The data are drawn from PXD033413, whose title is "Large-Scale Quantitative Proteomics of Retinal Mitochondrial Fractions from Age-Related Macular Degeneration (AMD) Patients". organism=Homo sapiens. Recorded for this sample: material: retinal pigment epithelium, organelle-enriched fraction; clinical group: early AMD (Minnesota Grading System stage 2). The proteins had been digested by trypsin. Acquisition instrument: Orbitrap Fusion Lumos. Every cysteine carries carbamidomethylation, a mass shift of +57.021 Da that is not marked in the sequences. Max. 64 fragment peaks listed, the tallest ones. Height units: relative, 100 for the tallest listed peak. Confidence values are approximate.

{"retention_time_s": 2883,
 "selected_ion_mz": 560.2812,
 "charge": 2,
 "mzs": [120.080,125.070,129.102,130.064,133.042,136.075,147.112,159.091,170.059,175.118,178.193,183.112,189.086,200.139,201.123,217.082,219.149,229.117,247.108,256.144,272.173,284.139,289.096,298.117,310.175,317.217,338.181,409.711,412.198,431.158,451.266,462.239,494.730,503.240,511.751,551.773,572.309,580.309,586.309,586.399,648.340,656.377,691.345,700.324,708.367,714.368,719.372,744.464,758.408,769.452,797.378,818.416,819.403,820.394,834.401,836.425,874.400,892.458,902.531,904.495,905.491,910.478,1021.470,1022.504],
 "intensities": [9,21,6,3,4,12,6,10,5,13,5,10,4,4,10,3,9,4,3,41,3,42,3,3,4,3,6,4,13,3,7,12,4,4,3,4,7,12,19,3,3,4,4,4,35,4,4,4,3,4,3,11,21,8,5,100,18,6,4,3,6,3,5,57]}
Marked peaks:
136.08 → imm(Y)
159.09 → imm(W)
175.12 → y1
256.14 → a2
284.14 → b2
338.18 → y2
409.71 → y6-18(2+)
412.20 → b3
451.27 → y3
503.24 → y7-17(2+)
511.75 → y7(2+)
551.77 → precursor-17(2+)
580.31 → y4
691.35 → y5-17
708.37 → y5
818.42 → y6-18
819.40 → y6-17
836.43 → y6
1022.50 → y7
Match: PWQQELYR
Posterior probability: 0.99
Modified residues: none | Chemical formula: C52H74N14O14 | Mass error: -2.7 ppm | Explained intensity: 61% | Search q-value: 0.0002 | From protein: Very long-chain specific acyl-CoA dehydrogenase, mitochondrial (ACADVL, P49748) | Location: 625-632 | Taxon: Homo sapiens | Precursor neutral mass: 1118.548 Da | Termini: one end was not made by the enzyme